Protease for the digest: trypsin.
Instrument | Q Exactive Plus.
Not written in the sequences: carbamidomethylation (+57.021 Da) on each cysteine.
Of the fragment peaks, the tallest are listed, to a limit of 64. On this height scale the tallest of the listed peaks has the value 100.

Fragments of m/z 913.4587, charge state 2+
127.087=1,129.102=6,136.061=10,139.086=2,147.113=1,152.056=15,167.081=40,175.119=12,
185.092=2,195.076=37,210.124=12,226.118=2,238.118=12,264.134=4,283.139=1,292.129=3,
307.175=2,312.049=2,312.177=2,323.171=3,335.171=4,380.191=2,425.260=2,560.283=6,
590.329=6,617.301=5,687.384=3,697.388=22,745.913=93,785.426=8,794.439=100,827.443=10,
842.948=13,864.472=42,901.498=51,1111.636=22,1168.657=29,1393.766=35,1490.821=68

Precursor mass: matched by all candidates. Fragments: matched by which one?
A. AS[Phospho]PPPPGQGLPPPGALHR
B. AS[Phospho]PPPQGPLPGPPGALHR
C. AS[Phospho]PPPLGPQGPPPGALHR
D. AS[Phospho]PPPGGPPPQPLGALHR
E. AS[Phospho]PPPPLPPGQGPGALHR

Choice B, AS[Phospho]PPPQGPLPGPPGALHR. How many b and y ions does each candidate match? 8 for A, 11 for B, 9 for C, 8 for D and 8 for E.

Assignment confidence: firm
Fragment assignments: 794.439 [y16 2+], 745.913 [y15 2+], 1490.821 [y15], 901.498 [y9], 864.472 [p-H3PO4 2+], 1393.766 [y14], 1168.657 [y12], 1111.636 [y11], 697.388 [y14 2+], 238.118 [b3-H3PO4], 175.119 [y1], 827.443 [b9-H3PO4], 560.283 [b6-H3PO4], 590.329 [internal-PPQGPL], 617.301 [b7-H3PO4], 335.171 [b4-H3PO4], 323.171 [internal-PPQ], 226.118 [internal-PQ], 425.260 [y3], 380.191 [internal-PPQG], 312.177 [y2], 283.139 [internal-PQG]